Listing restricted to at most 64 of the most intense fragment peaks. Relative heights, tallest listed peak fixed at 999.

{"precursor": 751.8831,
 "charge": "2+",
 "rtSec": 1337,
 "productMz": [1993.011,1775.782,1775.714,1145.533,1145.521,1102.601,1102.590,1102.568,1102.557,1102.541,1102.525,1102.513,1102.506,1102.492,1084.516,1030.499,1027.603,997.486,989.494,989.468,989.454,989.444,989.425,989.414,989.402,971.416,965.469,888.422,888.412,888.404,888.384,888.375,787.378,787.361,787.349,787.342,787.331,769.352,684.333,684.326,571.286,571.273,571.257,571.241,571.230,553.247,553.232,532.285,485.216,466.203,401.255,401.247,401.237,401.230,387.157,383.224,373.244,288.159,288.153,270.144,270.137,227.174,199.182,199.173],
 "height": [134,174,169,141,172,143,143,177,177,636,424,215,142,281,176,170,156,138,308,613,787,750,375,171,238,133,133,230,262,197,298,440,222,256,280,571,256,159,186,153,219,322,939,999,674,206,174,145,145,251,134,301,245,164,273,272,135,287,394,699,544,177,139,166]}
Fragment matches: b3-18 at 270.144; b3 at 288.153; a4 at 373.244; b4-18 at 383.224; y4 at 387.157; b4 at 401.237; internal PSSGH at 466.203; y6-18 at 553.232; y6 at 571.241; y7 at 684.333; y8-18 at 769.352; y8 at 787.342; y9 at 888.384; y10-18 at 971.416; y10 at 989.444; y11-18 at 1084.516; y11 at 1102.525
Ranking: {"SSIILTTCIPSSGHS": "almost certain"}
Monoisotopic mass: 1501.7446 Da
Mass error: +4.7 ppm
Matched intensity: 33%
Bonds covered: 8 of 14
From protein: Lymphocyte function-associated antigen 3 (CD58, P19256)
Order not fixed by the main ion series: S1-I3, P10-S11, S12-S15

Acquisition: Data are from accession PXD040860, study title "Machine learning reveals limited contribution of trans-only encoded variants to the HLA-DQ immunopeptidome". The biological source of the sample is Homo sapiens. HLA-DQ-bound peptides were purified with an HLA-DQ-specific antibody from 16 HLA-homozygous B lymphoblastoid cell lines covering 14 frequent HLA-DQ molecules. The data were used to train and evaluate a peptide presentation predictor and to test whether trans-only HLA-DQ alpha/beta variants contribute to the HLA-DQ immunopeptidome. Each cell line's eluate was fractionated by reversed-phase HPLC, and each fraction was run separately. Conditions of this sample: run type: fraction series; strain: IHW09060; material: HLA-homozygous B lymphoblastoid cells; medium: RPMI with 15% fetal bovine serum and sodium pyruvate; extract: HLA-DQ-bound peptides (SPVL3 antibody affinity eluate); fraction: RP-HPLC fraction 21. The peptides went into the measurement without being digested by a protease. Acquisition was done on TripleTOF 5600.